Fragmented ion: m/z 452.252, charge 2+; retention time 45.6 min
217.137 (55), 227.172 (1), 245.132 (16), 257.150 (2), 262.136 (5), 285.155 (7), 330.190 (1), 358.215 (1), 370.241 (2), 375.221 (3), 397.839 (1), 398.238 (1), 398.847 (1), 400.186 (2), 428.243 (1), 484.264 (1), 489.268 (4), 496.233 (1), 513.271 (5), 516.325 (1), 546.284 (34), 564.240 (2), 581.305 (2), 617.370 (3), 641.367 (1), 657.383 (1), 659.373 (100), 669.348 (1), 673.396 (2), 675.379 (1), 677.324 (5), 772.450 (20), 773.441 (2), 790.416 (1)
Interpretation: MILGNLDK 0.99
Modified residues: none; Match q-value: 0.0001
Ions assigned:
217.137 55 a2
227.172 1 unknown
245.132 16 b2
257.150 2 unknown
262.136 5 y2
285.155 7 internal-LGN
330.190 1 y6 2+
358.215 1 b3
370.241 2 unknown
375.221 3 y3
397.839 1 unknown
398.238 1 internal-ILGN
398.847 1 unknown
400.186 2 unknown
428.243 1 unknown
484.264 1 unknown
489.268 4 y4
496.233 1 unknown
513.271 5 unknown
516.325 1 unknown
546.284 34 y5
564.240 2 unknown
581.305 2 unknown
617.370 3 unknown
641.367 1 y6-H2O
657.383 1 unknown
659.373 100 y6
669.348 1 unknown
673.396 2 unknown
675.379 1 unknown
677.324 5 unknown
772.450 20 y7
773.441 2 unknown
790.416 1 unknown

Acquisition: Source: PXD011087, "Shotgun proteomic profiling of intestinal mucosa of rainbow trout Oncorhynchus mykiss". Biological source: Oncorhynchus mykiss. The enzyme used for digestion was trypsin. The instrument in this experiment was TripleTOF 5600.